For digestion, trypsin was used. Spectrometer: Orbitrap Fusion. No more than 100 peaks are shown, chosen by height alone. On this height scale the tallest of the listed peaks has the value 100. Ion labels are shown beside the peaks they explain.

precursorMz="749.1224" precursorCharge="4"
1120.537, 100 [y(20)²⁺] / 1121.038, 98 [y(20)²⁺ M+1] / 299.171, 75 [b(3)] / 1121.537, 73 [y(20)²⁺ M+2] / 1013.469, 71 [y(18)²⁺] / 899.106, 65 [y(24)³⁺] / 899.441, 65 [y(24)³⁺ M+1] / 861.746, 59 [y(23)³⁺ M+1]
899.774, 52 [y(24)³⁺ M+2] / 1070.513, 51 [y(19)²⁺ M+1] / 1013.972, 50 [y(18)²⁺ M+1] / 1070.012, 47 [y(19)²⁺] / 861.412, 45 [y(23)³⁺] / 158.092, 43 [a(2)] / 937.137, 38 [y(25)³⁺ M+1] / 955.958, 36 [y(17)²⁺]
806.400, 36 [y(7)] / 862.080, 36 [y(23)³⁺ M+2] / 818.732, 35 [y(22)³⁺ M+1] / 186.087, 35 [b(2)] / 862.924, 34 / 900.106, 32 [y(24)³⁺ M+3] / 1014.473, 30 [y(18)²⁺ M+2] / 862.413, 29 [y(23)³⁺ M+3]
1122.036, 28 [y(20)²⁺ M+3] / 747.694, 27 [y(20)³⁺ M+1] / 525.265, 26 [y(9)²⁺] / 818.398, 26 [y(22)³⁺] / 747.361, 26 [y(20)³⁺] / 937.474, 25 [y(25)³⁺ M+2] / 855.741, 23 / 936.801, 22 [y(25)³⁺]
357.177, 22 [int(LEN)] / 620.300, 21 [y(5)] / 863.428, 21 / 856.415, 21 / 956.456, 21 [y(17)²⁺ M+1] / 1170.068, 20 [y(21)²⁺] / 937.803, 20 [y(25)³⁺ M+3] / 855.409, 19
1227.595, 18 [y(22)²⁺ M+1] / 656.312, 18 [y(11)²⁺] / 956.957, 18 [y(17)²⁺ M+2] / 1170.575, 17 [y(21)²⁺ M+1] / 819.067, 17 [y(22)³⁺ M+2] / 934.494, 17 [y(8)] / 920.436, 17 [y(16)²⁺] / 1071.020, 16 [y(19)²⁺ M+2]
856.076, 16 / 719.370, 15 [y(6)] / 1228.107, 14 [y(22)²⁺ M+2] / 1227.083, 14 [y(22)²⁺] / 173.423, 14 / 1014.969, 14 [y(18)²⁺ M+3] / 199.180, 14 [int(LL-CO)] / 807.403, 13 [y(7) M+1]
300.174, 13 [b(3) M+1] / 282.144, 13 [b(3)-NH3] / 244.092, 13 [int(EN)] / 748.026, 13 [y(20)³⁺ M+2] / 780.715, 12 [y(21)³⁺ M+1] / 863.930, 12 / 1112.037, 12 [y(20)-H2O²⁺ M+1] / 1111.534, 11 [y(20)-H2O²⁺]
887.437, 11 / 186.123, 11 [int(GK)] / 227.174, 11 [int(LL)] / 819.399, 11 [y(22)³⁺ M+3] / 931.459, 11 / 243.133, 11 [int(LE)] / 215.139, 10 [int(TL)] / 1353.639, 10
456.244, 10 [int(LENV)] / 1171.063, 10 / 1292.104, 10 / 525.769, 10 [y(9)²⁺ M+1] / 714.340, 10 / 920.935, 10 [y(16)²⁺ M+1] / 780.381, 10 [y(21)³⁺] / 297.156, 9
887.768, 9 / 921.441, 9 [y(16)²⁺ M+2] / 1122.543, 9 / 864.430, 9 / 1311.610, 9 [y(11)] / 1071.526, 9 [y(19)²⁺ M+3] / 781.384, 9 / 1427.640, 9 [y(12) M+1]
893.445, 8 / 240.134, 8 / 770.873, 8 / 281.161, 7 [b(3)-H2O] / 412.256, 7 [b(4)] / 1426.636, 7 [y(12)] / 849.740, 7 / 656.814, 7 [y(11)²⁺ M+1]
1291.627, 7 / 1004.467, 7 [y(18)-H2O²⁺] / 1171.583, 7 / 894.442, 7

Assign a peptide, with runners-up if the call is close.
NALLENVTLDADGKIDFDDKSVTENTR
Assignment confidence: 99%
Also possible: none close

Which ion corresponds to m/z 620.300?
The ion at m/z 620.300 is y(5), corresponding to the last 5 residues (TENTR), charge 1+.

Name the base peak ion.
The peak at m/z 1120.537 comes from y(20)²⁺, that is, the last 20 residues (TLDADGKIDFDDKSVTENTR), charge 2+.